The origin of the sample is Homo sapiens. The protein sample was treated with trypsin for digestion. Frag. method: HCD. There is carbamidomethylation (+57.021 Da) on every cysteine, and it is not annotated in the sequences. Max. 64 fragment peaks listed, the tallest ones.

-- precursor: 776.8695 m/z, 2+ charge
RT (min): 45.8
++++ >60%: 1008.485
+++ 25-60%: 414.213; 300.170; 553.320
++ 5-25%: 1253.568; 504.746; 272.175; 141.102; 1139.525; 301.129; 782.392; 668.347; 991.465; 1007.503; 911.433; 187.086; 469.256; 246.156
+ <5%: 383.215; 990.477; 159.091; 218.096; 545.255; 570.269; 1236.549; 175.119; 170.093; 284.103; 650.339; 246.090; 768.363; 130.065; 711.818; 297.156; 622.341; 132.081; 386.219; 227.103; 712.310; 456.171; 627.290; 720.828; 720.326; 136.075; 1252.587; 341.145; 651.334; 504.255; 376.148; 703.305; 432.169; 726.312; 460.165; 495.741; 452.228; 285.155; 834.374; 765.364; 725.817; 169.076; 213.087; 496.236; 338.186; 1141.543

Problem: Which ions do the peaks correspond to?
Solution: 175.119 y1 | 246.156 y2 | 383.215 y3 | 553.320 y5 | 668.347 y6 | 782.392 y7 | 911.433 y8 | 1008.485 y9 | 504.746 y9(2+) | 1139.525 y10 | 570.269 y10(2+) | 1253.568 y11 | 627.290 y11(2+) | 720.326 y12(2+) | 300.170 b2 | 414.213 b3 | 545.255 b4 | 765.364 y7-17 | 990.477 y9-18 | 991.465 y9-17 | 495.741 y9-18(2+) | 496.236 y9-17(2+) | 1236.549 y11-17 | 711.818 y12-17(2+) | 272.175 a2 | 386.219 a3 | 768.363 precursor-17(2+) | 218.096 int(NM-28) | 227.103 int(PE) | 246.090 int(NM) | 301.129 int(WN) | 341.145 int(PEN) | 432.169 int(WNM) | 456.171 int(PENN[+0.9840]) | 159.091 immonium W | 720.828 y12(2+) iso1

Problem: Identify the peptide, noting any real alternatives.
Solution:
1. LWNMPENN[+0.9840]GLHAR (very strong, 99%)